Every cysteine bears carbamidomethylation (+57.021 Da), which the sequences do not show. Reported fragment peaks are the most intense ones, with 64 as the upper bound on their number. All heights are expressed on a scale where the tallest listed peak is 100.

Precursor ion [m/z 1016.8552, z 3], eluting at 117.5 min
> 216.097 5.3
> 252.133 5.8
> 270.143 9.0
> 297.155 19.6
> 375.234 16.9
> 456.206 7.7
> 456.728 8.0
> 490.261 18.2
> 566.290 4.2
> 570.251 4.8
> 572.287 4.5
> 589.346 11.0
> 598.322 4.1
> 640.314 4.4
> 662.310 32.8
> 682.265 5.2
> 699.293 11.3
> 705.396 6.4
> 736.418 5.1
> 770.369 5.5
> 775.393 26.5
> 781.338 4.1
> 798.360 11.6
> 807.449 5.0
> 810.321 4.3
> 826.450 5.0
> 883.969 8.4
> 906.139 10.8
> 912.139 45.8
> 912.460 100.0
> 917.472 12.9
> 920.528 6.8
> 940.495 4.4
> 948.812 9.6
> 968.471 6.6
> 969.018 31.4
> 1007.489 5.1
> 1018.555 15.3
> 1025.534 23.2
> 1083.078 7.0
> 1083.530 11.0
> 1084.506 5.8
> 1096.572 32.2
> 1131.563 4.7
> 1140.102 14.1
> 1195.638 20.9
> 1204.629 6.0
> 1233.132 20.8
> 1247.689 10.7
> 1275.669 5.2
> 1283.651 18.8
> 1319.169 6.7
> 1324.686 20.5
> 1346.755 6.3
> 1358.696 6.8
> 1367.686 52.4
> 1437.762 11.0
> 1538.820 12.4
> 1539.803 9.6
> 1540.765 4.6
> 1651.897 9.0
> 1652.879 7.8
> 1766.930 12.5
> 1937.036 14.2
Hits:
1) VSQPATGENEVGIDLTLEVALHLGDDTVR: 99%
Elemental formula: C130H214N36O48; Intensity explained: 78%; Cleavages seen: 23 of 28; Protein: ATP synthase subunit beta (atpD, A0ABM5M1Y4); Position in protein: 32-60; Observed mass: 3047.544 Da
Fragment ions: {"216.097": "internal-SQ", "252.133": "internal-PAT-H2O", "270.143": "internal-PAT", "297.155": "b3-H2O", "375.234": "y3", "456.206": "internal-PATGE", "456.728": "y8++", "490.261": "y4", "566.290": "b6-H2O", "570.251": "internal-PATGEN", "598.322": "y11++", "662.310": "y6", "770.369": "b8", "775.393": "y7", "826.450": "y15++", "883.969": "y16++", "912.139": "y26+++", "912.460": "y8", "940.495": "y17++", "969.018": "y18++", "1018.555": "y19++", "1025.534": "y9", "1083.078": "y20++", "1096.572": "y10", "1140.102": "y21++", "1195.638": "y11", "1204.629": "y22++", "1233.132": "y23++", "1283.651": "y24++", "1319.169": "y25++", "1324.686": "y12", "1358.696": "y26-H2O++", "1367.686": "y26++", "1437.762": "y13", "1538.820": "y14", "1651.897": "y15", "1766.930": "y16", "1937.036": "y18"}

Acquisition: Material from Bacillus atrophaeus ATCC 9372 was analysed. Experimental condition: strain: ATCC 9372; material: spores; extract: SDS-PAGE single band, trypsin digest. enzyme=trypsin. Instrument = Q Exactive HF.